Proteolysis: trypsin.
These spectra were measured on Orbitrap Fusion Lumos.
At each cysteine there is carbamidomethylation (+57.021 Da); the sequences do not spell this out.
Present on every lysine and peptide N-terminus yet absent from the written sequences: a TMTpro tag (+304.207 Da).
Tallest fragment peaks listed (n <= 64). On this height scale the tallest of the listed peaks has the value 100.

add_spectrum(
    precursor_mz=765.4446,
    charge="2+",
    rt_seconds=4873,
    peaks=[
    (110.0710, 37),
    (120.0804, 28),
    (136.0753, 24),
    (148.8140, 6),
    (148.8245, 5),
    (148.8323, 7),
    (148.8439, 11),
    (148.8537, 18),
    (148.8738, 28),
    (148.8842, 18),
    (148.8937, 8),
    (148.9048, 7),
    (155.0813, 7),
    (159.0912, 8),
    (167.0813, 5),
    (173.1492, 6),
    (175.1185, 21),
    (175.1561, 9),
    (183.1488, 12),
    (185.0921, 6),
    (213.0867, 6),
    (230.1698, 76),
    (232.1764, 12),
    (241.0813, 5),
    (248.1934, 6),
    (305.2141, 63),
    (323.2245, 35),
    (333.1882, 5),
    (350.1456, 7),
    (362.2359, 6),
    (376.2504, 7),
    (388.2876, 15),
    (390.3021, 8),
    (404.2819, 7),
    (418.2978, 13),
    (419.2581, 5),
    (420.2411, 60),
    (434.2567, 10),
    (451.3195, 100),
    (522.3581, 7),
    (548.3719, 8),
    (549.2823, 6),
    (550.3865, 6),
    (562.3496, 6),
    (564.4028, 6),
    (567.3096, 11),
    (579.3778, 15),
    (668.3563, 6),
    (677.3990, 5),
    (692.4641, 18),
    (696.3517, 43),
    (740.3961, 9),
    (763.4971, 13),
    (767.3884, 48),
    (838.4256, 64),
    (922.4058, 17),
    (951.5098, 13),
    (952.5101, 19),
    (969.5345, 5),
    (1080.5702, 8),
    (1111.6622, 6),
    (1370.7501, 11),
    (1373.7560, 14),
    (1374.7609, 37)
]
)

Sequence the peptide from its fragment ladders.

The precursor ion at m/z 765.4446 carries charge 2+, so its neutral mass is 1528.875 Da.

y ions, from the C-terminus, starting at water plus a proton (19.018):
y1 451.3195: +432.3017 = K(+304.21)
y2 579.3778: +128.0583 = Q
y3 692.4641: +113.0863 = L/I
y4 763.4971: +71.0330 = A
From the last y ion up to MH+: 766.38 = a stretch of undetermined residues

Starting from a proton (1.007), the b series reads from the N-terminus:
b1 420.2411: +419.2338 = D with the terminal +304.21
b2 567.3096: +147.0685 = F
b3 696.3517: +129.0421 = E
b4 767.3884: +71.0367 = A
b5 838.4256: +71.0372 = A
b6 951.5098: +113.0842 = L/I
End of the b ladder to MH+ - H2O: 560.36 = maybe K(+304.21) + Q; order not shown

Peptide matched to the spectrum: DFEAALQK, computed mass 1528.875 Da. Caveat: nothing in these steps tells L from I.

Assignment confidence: firm
Explained peaks: y(1)+ 451.3195 | b(5)+ 838.4256 | tag ion 305.2141 | b(1)+ 420.2411 | b(4)+ 767.3884 | b(3)+ 696.3517 | Imm-F 120.0804 | y(3)+ 692.4641 | y(2)+ 579.3778 | b(6)+ 951.5098 | y(4)+ 763.4971 | b(2)+ 567.3096 | y(2)-NH3+ 562.3496 | a(3)+ 668.3563